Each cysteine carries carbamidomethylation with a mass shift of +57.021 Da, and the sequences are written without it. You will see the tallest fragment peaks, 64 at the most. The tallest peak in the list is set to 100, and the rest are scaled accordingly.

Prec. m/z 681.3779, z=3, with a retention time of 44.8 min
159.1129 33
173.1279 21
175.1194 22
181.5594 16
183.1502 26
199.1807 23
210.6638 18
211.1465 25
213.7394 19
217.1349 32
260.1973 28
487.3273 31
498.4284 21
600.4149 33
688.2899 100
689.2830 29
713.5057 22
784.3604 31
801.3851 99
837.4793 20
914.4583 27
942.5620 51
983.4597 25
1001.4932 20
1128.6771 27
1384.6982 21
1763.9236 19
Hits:
1) KNDNTDILSVNDLINLIK - firm
Modifications: none | Precursor mass error: +3.1 ppm | Matched intensity: 59% | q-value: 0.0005 | Measured neutral mass: 2041.112 Da | Stretches of unproven order: K1-D6, N11-D12, N15-L16, I17-K18
Peaks accounted for: y_2 (260.20) | y_4 (487.33) | y_5 (600.41) | b_6 (688.29) | y_6 (713.51) | b_7-NH3 (784.36) | b_7 (801.39) | b_8 (914.46) | y_8 (942.56) | b_9-H2O (983.46) | b_9 (1001.49) | y_10 (1128.68)

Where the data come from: Proteolysis: trypsin. Fragmentation technique: HCD.